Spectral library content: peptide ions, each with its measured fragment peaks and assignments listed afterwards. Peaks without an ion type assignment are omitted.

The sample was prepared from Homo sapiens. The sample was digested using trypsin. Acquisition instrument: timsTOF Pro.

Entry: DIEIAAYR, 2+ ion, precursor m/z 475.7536
201.12 0.05 "a2"
229.12 0.02 "b2"
243.14 0.02 "internal IE"
296.16 0.05 "internal EIA-H2O"
314.17 0.02 "internal EIA"
321.16 0.13 "y2-NH3"
338.18 0.05 "y2"
358.16 0.06 "b3"
385.21 0.01 "internal EIAA"
392.19 0.08 "y3-NH3"
409.22 0.15 "y3"
463.23 0.06 "y4-NH3"
480.26 0.65 "y4"
576.32 0.02 "y5-NH3"
593.34 0.62 "y5"
704.37 0.17 "y6-H2O"
722.38 1.00 "y6"
Est. probability: 0.99

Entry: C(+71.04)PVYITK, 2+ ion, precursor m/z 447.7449
230.15 0.03 "y2-H2O"
231.13 0.03 "y2-NH3"
248.16 0.36 "y2"
249.16 0.11 "internal YI-CO"
263.14 0.18 "internal VY"
277.16 0.13 "internal YI"
343.18 0.03 "a3"
343.23 0.05 "y3-H2O"
353.17 0.11 "b3-H2O"
360.19 1.00 "internal PVY"
360.72 0.18 "y6++"
361.25 0.42 "y3"
371.18 0.60 "b3"
376.22 0.11 "internal VYI"
378.20 0.15 "internal YIT"
473.28 0.21 "internal PVYI"
477.27 0.05 "internal VYIT"
506.24 0.28 "a4"
506.30 0.03 "y4-H2O"
524.31 0.99 "y4"
534.24 0.38 "b4"
574.33 0.18 "internal PVYIT"
623.38 0.81 "y5"
647.32 0.10 "b5"
702.42 0.08 "y6-H2O"
720.43 0.92 "y6"
Est. probability: 0.99

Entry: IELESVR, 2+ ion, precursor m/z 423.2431
215.14 0.04 "a2"
243.14 0.06 "b2"
257.16 0.02 "y2-NH3"
274.19 0.02 "y2"
312.16 0.02 "internal LES-H2O"
330.17 0.03 "internal LES"
343.21 0.02 "y3-H2O"
344.19 0.05 "y3-NH3"
361.22 0.17 "y3"
372.18 0.02 "internal ELE"
459.21 0.01 "internal ELES"
472.25 0.05 "y4-H2O"
473.24 0.05 "y4-NH3"
490.26 0.29 "y4"
585.34 0.04 "y5-H2O"
586.32 0.04 "y5-NH3"
603.35 1.00 "y5"
714.38 0.16 "y6-H2O"
732.39 0.90 "y6"
Est. probability: 0.99